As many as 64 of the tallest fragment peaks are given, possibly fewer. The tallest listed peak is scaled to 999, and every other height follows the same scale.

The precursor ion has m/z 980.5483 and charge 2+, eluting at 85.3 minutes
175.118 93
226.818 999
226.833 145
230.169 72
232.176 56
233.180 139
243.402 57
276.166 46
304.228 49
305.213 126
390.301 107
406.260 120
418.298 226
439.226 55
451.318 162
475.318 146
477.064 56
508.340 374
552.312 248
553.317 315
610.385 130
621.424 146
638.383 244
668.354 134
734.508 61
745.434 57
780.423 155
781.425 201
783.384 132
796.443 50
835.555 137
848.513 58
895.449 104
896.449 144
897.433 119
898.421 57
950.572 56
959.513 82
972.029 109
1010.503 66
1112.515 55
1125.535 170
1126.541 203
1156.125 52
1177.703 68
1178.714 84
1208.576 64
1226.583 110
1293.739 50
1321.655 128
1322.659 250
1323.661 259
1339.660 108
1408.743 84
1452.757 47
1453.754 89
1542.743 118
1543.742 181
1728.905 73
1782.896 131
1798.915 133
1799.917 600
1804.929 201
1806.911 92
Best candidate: [TMTpro]-TFDDNLDTLLGK[TMTpro] 0.99
Monoisotopic mass: 1959.0810 Da | Explained intensity: 35% | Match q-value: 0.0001 | Measured neutral mass: 1959.082 Da | Stretches of unproven order: F2-D3
Labelled peaks: 305.213 [tag ion], 406.260 [b1], 451.318 [y1], 508.340 [y2], 621.424 [y3], 668.354 [b3], 734.508 [y4], 783.384 [b4], 835.555 [y5], 897.433 [b5], 950.572 [y6], 972.029 [precursor-NH3++], 1010.503 [b6], 1125.535 [b7], 1126.541 [b7 isotope], 1177.703 [y8], 1178.714 [y8 isotope], 1208.576 [b8-H2O], 1226.583 [b8], 1321.655 [b9-H2O], 1322.659 [b9-NH3], 1323.661 [b9-NH3 isotope], 1339.660 [b9], 1452.757 [b10]
Probable co-eluting peptide: [TMTpro]-LGYPITDDLDIYTR, charge 2, m/z 980.02; its peaks: 175.118 [y1], 276.166 [y2], 439.226 [y3], 475.318 [b2], 552.312 [y4], 638.383 [b3], 780.423 [y6], 848.513 [b5], 895.449 [y7]

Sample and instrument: Digestion was done with trypsin. Measurements were performed with Orbitrap Fusion Lumos as the instrument.